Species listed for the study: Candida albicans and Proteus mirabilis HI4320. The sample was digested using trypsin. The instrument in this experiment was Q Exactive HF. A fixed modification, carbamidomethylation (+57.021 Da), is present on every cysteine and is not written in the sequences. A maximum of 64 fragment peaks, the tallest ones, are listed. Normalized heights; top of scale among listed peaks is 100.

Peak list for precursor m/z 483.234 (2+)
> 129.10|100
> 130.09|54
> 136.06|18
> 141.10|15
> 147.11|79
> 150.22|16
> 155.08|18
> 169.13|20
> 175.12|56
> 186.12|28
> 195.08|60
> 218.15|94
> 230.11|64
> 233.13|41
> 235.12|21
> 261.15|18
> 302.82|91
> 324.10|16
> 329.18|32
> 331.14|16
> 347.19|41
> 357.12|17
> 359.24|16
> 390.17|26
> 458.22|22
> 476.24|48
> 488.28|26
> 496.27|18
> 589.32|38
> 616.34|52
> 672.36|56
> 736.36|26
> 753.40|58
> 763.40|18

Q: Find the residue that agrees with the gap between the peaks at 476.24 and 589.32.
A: The residue matching the gap of 113.08 is leucine or isoleucine (L/I), residue mass 113.08.

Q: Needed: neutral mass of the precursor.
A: 964.453 Da, calculated as (m/z − 1.00728) × 2.

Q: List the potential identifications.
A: TQM[Oxidation]IEEAK
Match probability: 99%

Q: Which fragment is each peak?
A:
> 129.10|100 y1-H2O
> 130.09|54 y1-NH3
> 136.06|18 ?
> 141.10|15 ?
> 147.11|79 y1
> 150.22|16 ?
> 155.08|18 ?
> 169.13|20 ?
> 175.12|56 ?
> 186.12|28 ?
> 195.08|60 ?
> 218.15|94 y2
> 230.11|64 b2
> 233.13|41 ?
> 235.12|21 ?
> 261.15|18 ?
> 302.82|91 ?
> 324.10|16 ?
> 329.18|32 y3-H2O
> 331.14|16 ?
> 347.19|41 y3
> 357.12|17 ?
> 359.24|16 ?
> 390.17|26 int(M[Oxidation]IE)
> 458.22|22 y4-H2O
> 476.24|48 y4
> 488.28|26 ?
> 496.27|18 ?
> 589.32|38 y5
> 616.34|52 ?
> 672.36|56 y6-CH4SO
> 736.36|26 y6
> 753.40|58 ?
> 763.40|18 ?
Looks chimeric with: NVHQEALR [z=2] - 175.12 (y1), 359.24 (y3), 488.28 (y4), 616.34 (y5), 753.40 (y6)